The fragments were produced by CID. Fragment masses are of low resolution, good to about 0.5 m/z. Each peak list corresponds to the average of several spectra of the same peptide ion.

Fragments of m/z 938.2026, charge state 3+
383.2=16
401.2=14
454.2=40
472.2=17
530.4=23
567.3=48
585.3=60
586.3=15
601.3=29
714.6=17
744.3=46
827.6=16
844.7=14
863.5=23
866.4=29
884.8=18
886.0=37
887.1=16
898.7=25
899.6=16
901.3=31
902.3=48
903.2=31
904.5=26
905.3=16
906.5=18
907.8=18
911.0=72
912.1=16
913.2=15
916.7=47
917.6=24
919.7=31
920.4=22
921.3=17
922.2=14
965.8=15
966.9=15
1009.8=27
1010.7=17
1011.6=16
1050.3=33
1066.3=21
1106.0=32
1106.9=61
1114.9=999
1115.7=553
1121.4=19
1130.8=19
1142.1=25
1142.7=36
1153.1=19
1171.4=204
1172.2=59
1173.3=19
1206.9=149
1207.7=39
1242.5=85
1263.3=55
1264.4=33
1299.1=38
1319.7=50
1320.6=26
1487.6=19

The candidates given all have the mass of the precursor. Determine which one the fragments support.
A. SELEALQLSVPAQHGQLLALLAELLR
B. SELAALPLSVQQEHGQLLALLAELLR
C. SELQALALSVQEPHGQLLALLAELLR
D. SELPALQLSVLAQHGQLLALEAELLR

B - SELAALPLSVQQEHGQLLALLAELLR. The b and y ion matches total 19 for A, 25 for B, 19 for C and 12 for D.

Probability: 0.99
What each peak is: 454.2 [b5-18]; 530.4 [y4]; 567.3 [b6-18]; 585.3 [b6]; 586.3 [b6+i]; 601.3 [y5]; 866.4 [y24^3]; 898.7 [y8]; 899.6 [y8+i]; 916.7 [y16^2]; 1009.8 [y18^2]; 1050.3 [b20^2]; 1066.3 [y19^2]; 1114.9 [y20^2]; 1142.1 [b22^2]; 1171.4 [y21^2]; 1206.9 [y22^2 or b23^2]; 1242.5 [y23^2]; 1263.3 [b24^2]; 1299.1 [y24^2]; 1319.7 [b25^2]